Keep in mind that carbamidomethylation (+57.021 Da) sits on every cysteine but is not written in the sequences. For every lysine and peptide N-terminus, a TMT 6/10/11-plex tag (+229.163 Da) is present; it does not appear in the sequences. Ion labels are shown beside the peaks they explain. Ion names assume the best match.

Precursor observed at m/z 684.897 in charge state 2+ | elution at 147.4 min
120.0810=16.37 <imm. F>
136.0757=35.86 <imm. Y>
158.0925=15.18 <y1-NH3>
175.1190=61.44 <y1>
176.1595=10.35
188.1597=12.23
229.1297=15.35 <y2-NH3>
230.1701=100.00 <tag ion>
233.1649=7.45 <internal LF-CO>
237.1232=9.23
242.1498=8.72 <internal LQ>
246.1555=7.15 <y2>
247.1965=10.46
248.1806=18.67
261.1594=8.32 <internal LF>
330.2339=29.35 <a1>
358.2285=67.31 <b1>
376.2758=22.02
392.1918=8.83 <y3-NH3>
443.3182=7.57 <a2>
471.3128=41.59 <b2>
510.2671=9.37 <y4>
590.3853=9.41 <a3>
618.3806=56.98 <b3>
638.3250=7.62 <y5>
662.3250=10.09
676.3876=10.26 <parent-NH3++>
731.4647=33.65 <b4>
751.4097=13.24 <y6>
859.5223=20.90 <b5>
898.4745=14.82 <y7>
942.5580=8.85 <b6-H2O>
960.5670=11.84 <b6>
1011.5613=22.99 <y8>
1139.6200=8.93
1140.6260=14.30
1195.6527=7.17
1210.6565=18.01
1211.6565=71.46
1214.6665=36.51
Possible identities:
* QLFLQTYAR (prob. 99%)
Modified residues: only the fixed ones | Chemical formula: C61[13C]4H102N15[15N]O16 | Calculated monoisotopic mass: 1367.7764 Da | Cleavages seen: 8 of 8 | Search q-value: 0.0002 | From protein: Coatomer subunit alpha (COPA, P53621) | Position in protein: 957-965 | Taxon: Homo sapiens

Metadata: This one is from Homo sapiens. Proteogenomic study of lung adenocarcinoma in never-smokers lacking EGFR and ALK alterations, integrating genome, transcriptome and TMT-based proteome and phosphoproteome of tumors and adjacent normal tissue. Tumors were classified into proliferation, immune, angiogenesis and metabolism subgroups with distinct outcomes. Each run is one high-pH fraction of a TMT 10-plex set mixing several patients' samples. Recorded for this sample: material: lung tissue; clinical group: never-smoker lung adenocarcinoma without EGFR or ALK alteration; extract: tryptic peptides, high-pH reversed-phase fraction, global proteome; fraction: 13. Protein digestion was performed with trypsin. These are HCD spectra acquired on Q Exactive.